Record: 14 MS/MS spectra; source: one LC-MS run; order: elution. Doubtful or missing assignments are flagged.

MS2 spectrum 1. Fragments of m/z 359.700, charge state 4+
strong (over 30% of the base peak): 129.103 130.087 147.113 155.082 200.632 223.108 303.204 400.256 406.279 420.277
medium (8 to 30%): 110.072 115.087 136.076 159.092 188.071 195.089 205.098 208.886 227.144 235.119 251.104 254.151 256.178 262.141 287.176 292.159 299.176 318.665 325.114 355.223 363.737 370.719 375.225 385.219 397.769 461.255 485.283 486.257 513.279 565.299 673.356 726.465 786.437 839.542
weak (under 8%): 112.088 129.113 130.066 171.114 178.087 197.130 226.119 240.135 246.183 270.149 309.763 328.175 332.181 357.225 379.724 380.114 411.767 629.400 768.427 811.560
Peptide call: SYEKEKASLPGVK - 90%
Modified residues: none; Elemental formula: C64H106N16O21; Theoretical neutral mass: 1434.7718 Da; Observed mass: 1434.771 Da
Peak identities: y1 (147.113), y2 (246.183), y3 (303.204), y4 (400.256), y4^2 (200.632), b2 (251.104), y1-18 (129.103), y1-17 (130.087), a2 (223.108), internal PGV (254.151), immonium Y (136.076)

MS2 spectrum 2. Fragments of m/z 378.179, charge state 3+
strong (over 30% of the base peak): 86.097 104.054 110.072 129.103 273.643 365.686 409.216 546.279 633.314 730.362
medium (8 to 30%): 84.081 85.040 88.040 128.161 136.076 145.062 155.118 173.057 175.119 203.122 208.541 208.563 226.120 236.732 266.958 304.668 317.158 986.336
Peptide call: SEPWSLEER - 75%
Observed mass: 1131.515 Da
Peak identities: y1 (175.119), y4 (546.279), y4^2 (273.643), y5 (633.314), y5^2 (317.158), immonium L/I (86.097)

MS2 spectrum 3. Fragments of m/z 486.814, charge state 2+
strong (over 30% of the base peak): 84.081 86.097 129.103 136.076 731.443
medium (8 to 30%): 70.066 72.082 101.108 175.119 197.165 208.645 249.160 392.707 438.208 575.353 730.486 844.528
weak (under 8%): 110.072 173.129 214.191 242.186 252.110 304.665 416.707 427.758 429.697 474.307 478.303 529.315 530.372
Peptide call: KIKEVTVR - 98%
Modified residues: none; Elemental formula: C43H81N13O12; Theoretical neutral mass: 971.6128 Da; Observed mass: 971.613 Da
Peak identities: y1 (175.119), y4 (474.307), y6 (731.443), y7 (844.528), b2 (242.186), a1 (101.108), a2 (214.191), prec-17^2 (478.303), immonium V (72.082), immonium K-17 (84.081), immonium L/I (86.097)

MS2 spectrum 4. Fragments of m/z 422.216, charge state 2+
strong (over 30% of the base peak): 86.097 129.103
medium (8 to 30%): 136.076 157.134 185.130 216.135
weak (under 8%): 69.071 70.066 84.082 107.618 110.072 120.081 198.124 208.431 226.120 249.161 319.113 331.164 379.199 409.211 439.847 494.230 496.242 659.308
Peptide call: LAYYADK - 80%
Observed mass: 842.417 Da
Peak identities: y4 (496.242), y5 (659.308), b2 (185.130), y1-18 (129.103), a2 (157.134), immonium K-17 (84.082), immonium L/I (86.097), immonium Y (136.076)

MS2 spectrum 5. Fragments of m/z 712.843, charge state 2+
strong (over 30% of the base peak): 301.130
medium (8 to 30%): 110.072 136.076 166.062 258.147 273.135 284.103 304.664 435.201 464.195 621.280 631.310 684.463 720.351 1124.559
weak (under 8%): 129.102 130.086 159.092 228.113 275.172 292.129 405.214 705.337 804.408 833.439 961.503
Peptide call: YHYQLVWC[Carbamidomethyl]QK - 99%
Modified residues: carbamidomethylation on C8; Elemental formula: C67H93N17O16S; Theoretical neutral mass: 1423.6707 Da; Observed mass: 1423.671 Da
Peak identities: y2 (275.172), y3 (435.201), y4 (621.280), y5 (720.351), y6 (833.439), y7 (961.503), y8 (1124.559), y9^2 (631.310), b2 (301.130), b3 (464.195), b5 (705.337), b6 (804.408), y1-18 (129.102), y1-17 (130.086), y2-17 (258.147), a2 (273.135), internal YQ (292.129), internal YQL (405.214), immonium H (110.072), immonium Y (136.076), immonium W (159.092)

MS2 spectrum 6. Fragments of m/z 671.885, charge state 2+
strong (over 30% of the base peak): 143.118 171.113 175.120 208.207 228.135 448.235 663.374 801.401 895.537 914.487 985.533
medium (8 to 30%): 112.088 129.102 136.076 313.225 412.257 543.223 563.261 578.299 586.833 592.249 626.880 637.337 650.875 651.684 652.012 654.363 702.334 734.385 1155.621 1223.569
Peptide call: GIGLAIVRDLC[Carbamidomethyl]R - 99%
Modified residues: carbamidomethylation on C11; Elemental formula: C57H103N19O16S; Theoretical neutral mass: 1341.7551 Da; Observed mass: 1341.755 Da
Peak identities: y1 (175.120), y3 (448.235), y4 (563.261), y10^2 (586.833), b2 (171.113), b3 (228.135), b5 (412.257), b9 (895.537), y5-17 (702.334), y6-17 (801.401), y7-17 (914.487), y8-17 (985.533), a2 (143.118), prec-17^2 (663.374), immonium R-17 (112.088)

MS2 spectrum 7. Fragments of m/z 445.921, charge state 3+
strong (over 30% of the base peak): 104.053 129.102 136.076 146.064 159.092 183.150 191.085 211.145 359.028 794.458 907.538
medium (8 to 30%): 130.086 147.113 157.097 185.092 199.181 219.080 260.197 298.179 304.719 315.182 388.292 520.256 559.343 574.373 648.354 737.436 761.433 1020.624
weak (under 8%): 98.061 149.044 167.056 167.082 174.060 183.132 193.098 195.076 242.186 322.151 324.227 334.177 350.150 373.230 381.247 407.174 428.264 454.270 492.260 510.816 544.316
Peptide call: MSPILGYWKIK - 99%
Modified residues: none; Elemental formula: C65H102N14O14S; Theoretical neutral mass: 1334.7421 Da; Observed mass: 1334.741 Da
Peak identities: y1 (147.113), y2 (260.197), y3 (388.292), y4 (574.373), y5 (737.436), y6 (794.458), y7 (907.538), y7^2 (454.270), y8 (1020.624), y8^2 (510.816), y9^2 (559.343), y9^3 (373.230), b2 (219.080), y1-18 (129.102), y1-17 (130.086), y2-18 (242.186), a2 (191.085), internal SP-28 (157.097), internal SP-18 (167.082), internal PI-28 (183.150), internal SP (185.092), internal PI (211.145), internal SPI (298.179), internal WK (315.182), internal PIL (324.227), internal LGY (334.177), internal YW (350.150), internal PILG (381.247), internal GYW (407.174), internal WKI (428.264), internal LGYW (520.256), internal PILGY (544.316), immonium M (104.053), immonium Y (136.076), immonium W (159.092)

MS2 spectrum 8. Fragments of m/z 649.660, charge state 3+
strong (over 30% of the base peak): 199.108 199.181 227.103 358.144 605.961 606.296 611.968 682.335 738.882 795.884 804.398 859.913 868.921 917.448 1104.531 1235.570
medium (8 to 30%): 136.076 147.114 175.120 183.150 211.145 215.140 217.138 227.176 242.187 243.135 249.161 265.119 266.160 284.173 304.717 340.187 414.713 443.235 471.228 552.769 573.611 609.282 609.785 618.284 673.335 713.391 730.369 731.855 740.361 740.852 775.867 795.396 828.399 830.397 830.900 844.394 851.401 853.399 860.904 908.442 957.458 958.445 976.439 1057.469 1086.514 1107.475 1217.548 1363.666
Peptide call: LPEMLKMFEDRLC[Carbamidomethyl]HK - 99%
Modified residues: carbamidomethylation on C13; Elemental formula: C85H139N23O23S3; Theoretical neutral mass: 1945.9576 Da; Observed mass: 1945.958 Da
Peak identities: y1 (147.114), y2 (284.173), y5 (713.391), y6^2 (414.713), y7 (957.458), y8 (1104.531), y8^2 (552.769), y9 (1235.570), y9^2 (618.284), y10 (1363.666), y10^2 (682.335), y11^2 (738.882), y12^2 (804.398), y13^2 (868.921), y14^2 (917.448), y14^3 (611.968), b2 (211.145), b3 (340.187), b4 (471.228), y2-18 (266.160), y8-18 (1086.514), y10-18^2 (673.335), y11-17^2 (730.369), y12-18^2 (795.396), y12-17^2 (795.884), y13-18^2 (859.913), y14-18^2 (908.442), b10-17^2 (609.282), a2 (183.150), a4 (443.235), internal PE-28 (199.108), internal PE (227.103), internal LK (242.187), internal PEM (358.144), b10-17^2 iso1 (609.785)

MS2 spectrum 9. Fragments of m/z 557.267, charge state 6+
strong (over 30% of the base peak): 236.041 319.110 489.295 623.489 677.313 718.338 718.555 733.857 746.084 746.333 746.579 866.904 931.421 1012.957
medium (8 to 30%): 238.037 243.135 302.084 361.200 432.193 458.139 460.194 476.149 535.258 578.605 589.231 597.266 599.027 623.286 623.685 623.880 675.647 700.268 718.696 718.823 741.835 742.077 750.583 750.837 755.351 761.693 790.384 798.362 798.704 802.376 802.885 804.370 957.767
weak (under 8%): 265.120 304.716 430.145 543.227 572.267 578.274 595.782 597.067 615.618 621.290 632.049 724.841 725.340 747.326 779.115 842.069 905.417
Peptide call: unidentified
Observed mass: 3337.558 Da

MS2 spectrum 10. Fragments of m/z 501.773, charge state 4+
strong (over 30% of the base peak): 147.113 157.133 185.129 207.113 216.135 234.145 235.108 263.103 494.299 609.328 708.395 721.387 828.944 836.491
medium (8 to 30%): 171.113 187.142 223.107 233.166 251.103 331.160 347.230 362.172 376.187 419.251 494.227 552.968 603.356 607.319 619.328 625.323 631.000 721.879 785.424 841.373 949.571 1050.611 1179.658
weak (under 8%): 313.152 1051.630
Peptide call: IAYSKDFETLKVDFLSK - 99%
Modified residues: none; Elemental formula: C94H146N20O28; Theoretical neutral mass: 2003.0615 Da; Observed mass: 2003.063 Da
Peak identities: y1 (147.113), y2 (234.145), y3 (347.230), y4 (494.299), y5 (609.328), y6 (708.395), y7 (836.491), y8 (949.571), y9 (1050.611), y10 (1179.658), y12^2 (721.387), y13^2 (785.424), y14^2 (828.944), y14^3 (552.968), y15^3 (607.319), y16^3 (631.000), b2 (185.129), y2-18 (216.135), b6-17^2 (331.160), a2 (157.133), internal AY-28 (207.113), internal YS-28 (223.107), internal AY (235.108), internal YS (251.103), internal DF (263.103), internal VDF (362.172), internal DFL (376.187), internal YSKD (494.227)

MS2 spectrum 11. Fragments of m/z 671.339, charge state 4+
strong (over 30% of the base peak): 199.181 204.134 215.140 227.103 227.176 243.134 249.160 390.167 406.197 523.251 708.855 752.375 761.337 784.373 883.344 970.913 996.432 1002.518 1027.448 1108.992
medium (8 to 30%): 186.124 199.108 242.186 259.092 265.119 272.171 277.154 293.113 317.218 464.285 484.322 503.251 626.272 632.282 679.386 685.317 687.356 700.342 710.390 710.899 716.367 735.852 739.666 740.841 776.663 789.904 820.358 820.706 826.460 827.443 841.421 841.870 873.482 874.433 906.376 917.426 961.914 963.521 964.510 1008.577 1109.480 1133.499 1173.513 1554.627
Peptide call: LKPEYLEELPTMM[Oxidation]QHFSQFLGK - 60% or LKPEYLEELPTM[Oxidation]MQHFSQFLGK - 40%
Observed mass: 2681.327 Da
Peak identities for the first candidate: y2 (204.134), y3 (317.218), y4 (464.285), y6 (679.386), y7 (826.460), y8 (963.521), y11^2 (685.317), y12^2 (735.852), y13^2 (784.373), y13^3 (523.251), b2 (242.186), b7 (873.482), b8 (1002.518), y2-18 (186.124), y13-64^2 (752.375), internal PEY (390.167), internal EYL (406.197), internal PEYL (503.251), internal PEYLEE (761.337)

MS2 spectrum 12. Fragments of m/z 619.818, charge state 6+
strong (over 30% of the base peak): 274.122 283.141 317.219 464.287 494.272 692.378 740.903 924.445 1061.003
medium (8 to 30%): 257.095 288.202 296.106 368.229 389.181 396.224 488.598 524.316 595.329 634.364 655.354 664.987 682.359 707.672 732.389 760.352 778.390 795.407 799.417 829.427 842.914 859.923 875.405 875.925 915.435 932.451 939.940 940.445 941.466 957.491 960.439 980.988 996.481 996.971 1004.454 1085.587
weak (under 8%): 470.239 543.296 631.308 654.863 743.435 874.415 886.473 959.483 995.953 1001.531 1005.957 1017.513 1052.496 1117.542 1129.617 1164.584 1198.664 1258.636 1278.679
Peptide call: LC[Carbamidomethyl]YSSDHEKLKPQYLEELPGQLKQFSMFLGK - 90%
Modified residues: carbamidomethylation on C2; Elemental formula: C169H261N41O49S2; Theoretical neutral mass: 3712.8633 Da; Observed mass: 3712.864 Da
Peak identities: y3 (317.219), y4 (464.287), y5 (595.329), y6 (682.359), y7 (829.427), y8 (957.491), y9 (1085.587), y9^2 (543.296), y10 (1198.664), y12^2 (692.378), y13^2 (740.903), y13^3 (494.272), b2 (274.122), b16^2 (996.481), b17^2 (1061.003), b17^3 (707.672), b18^2 (1117.542), y8-18^2 (470.239), y11-18^2 (654.863), y11-17^2 (655.354), y13-17^2 (732.389), b17-17^2 (1052.496), internal PGQ (283.141), internal PQY (389.181), internal LPGQ (396.224), internal PGQLK (524.316), internal PQYLE (631.308), internal PQYLEE (760.352)

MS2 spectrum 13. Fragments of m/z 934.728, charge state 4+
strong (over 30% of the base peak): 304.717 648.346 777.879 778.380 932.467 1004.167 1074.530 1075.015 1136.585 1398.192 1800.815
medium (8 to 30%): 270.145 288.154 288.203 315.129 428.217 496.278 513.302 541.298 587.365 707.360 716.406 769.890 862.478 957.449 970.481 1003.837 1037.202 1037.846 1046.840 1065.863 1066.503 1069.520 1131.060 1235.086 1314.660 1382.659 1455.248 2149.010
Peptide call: LAENLSVTLPAASHAIPHLTTSEMDFC[Carbamidomethyl]IELGNKR - 90%
Modified residues: carbamidomethylation on C27; Elemental formula: C162H263N45O52S2; Theoretical neutral mass: 3734.8760 Da; Observed mass: 3734.883 Da
Peak identities: y5 (587.365), y6 (716.406), y9 (1136.585), y11 (1382.659), y15 (1800.815), y16^2 (957.449), y18^2 (1074.530), y19^2 (1131.060), y21^2 (1235.086), y25^2 (1398.192), y25^3 (932.467), y27^3 (1003.837), y29^3 (1065.863), b4 (428.217), b5 (541.298), a5 (513.302), internal SVT-18 (270.145), internal SVT (288.154), internal AEN (315.129), y27^3 iso1 (1004.167)

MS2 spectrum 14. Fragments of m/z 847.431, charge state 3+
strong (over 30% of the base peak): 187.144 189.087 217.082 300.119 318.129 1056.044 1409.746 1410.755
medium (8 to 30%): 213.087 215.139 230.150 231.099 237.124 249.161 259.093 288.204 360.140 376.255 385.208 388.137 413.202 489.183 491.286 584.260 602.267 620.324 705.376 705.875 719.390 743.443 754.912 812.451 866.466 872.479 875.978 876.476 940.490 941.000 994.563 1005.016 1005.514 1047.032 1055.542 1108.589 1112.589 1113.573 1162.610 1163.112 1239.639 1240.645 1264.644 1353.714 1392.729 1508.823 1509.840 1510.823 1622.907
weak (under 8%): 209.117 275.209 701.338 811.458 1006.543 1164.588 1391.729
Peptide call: SETITEEELVGLMNKFVEDTKK - 99%
Modified residues: none; Elemental formula: C110H182N26O40S; Theoretical neutral mass: 2539.2727 Da; Observed mass: 2539.271 Da
Peak identities: y2 (275.209), y3 (376.255), y4 (491.286), y5 (620.324), y6 (719.390), y7 (866.466), y8 (994.563), y9 (1108.589), y10 (1239.639), y12 (1409.746), y12^2 (705.376), y13 (1508.823), y13^2 (754.912), y14^2 (811.458), y15^2 (875.978), y16^2 (940.490), y17^2 (1005.016), y18^2 (1055.542), y20^2 (1162.610), b2 (217.082), b3 (318.129), y12-18 (1391.729), y12-17 (1392.729), y18-17^2 (1047.032), b3-18 (300.119), b4-18 (413.202), a2 (189.087), internal TI-28 (187.144), internal ET-18 (213.087), internal TI (215.139), internal TK (230.150), internal ET (231.099), internal EE (259.093), internal TEE (360.140), internal EEE (388.137), internal TEEE (489.183), y12^2 iso1 (705.875), y15^2 iso1 (876.476), y20^2 iso1 (1163.112), y10 iso1 (1240.645), y12 iso1 (1410.755)

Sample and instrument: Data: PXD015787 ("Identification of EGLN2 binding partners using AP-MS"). The sample originates from Homo sapiens. Sample details: material: cell lysate GST pull-down; extract: GST affinity purification, tryptic peptides. Enzyme: trypsin. MS/MS on Q Exactive, fragmentation by HCD.